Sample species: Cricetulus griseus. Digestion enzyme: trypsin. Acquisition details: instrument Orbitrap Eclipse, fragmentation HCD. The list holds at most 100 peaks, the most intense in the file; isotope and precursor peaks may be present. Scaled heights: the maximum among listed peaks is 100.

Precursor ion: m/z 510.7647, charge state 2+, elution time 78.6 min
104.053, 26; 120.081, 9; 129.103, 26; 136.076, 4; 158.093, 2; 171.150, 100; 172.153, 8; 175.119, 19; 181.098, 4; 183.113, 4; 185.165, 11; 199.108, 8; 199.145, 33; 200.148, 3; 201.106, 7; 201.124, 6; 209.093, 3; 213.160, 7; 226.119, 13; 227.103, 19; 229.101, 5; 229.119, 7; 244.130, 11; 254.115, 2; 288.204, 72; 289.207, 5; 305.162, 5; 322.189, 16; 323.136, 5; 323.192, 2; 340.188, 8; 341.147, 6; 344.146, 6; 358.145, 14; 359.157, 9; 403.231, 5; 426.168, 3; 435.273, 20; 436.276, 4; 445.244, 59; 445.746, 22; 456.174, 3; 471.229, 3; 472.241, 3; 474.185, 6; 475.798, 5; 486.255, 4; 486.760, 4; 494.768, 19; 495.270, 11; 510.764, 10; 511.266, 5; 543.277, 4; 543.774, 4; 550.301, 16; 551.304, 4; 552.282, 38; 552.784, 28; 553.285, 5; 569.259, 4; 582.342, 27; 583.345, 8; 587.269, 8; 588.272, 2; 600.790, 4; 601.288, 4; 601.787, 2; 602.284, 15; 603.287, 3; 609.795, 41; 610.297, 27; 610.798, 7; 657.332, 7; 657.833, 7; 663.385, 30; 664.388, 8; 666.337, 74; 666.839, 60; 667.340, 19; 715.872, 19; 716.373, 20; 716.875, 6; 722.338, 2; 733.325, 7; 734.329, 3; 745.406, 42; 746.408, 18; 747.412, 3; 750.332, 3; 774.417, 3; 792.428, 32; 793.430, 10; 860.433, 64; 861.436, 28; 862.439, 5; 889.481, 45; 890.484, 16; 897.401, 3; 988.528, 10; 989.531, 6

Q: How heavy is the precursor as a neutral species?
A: 1019.515 Da [(m/z − 1.00728) × 2].

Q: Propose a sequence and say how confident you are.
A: MPELFDIR
ID confidence: 0.99

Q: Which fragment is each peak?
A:
ion	m/z
y1	175.119
y2	288.204
y3	403.231
y4	550.301
y5	663.385
y6	792.428
y7	889.481
y7^2	445.244
b2	229.101
b3	358.145
b4	471.229
b6	733.325
y1-17	158.093
y6-18	774.417
a2	201.106
p^2	510.764
internal PEL	340.188
internal PELFD	602.284
imm(M)	104.053
imm(F)	120.081
y2+i	289.207
y7^2+i	445.746
p^2+i	511.266
y4+i	551.304
internal PELFD+i	603.287
y5+i	664.388
b6+i	734.329
y6+i	793.430
y7+i	890.484
Probably co-isolated: VVLDDKDYFLFR, charge 3, m/z 510.61; its peaks: b2 199.145, y2 322.189, y3 435.273, y4 582.342, y5 745.406, y6 860.433, y7 988.528